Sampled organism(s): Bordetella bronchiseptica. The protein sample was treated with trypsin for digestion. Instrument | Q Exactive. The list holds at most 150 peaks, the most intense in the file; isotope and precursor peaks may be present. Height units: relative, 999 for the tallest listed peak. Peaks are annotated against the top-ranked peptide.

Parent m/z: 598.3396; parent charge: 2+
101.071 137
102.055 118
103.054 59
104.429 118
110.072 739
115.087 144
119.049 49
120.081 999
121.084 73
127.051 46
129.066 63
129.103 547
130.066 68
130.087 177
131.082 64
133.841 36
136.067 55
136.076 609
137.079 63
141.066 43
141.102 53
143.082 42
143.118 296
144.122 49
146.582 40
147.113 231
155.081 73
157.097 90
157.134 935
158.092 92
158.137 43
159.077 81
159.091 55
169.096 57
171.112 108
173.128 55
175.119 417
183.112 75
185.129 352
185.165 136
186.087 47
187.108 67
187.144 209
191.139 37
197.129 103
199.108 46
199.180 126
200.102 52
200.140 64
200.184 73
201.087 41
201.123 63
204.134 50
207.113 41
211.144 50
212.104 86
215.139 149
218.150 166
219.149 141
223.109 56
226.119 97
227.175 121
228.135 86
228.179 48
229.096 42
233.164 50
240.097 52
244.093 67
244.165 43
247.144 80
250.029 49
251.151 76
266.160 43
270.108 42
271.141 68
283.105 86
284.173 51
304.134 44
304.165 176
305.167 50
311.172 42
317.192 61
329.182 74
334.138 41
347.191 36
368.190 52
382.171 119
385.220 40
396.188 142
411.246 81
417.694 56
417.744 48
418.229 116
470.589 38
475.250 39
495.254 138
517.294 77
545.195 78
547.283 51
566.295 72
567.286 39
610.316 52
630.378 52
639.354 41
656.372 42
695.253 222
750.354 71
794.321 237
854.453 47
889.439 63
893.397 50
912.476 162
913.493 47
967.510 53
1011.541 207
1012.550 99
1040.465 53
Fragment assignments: 147.11 (y1 +K) | 218.15 (y2 +A) | 347.19 (y3 +E) | 418.23 (y4 +A) | 517.29 (y5 +V) | 630.38 (y6 +L) | 912.48 (y9 +D(-h2o)GQ) | 1011.54 (y10 +V) | 185.13 (b2 +AL) | 566.30 (b6) | 129.10 (y1-H2O) | 130.09 (y1-NH3) | 200.14 (y2-H2O) | 201.12 (y2-NH3) | 329.18 (y3-H2O) | 157.13 (a2) | 283.11 (D(-h2o)GQ internal) | 382.17 (VD(-h2o)GQ internal) | 396.19 (D(-h2o)GQL internal) | 101.07 (immonium Q) | 102.06 (immonium E) | 158.14 (a2 isotope) | 1012.55 (y10 isotope)
Suggested sequence: ALVD(-h2o)GQLVAEAK
Probability correct: 0.85
Theoretical neutral mass: 1194.6608 Da; Mass error: +3.2 ppm; Explained intensity: 30%; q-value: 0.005; Source protein: 3-hydroxyacyl-[acyl-carrier-protein] dehydratase FabZ (fabZ, Q7WJ83); Species: Bordetella bronchiseptica; Neutral mass: 1194.665 Da; Order taken from the database: A1-L2, D4-Q6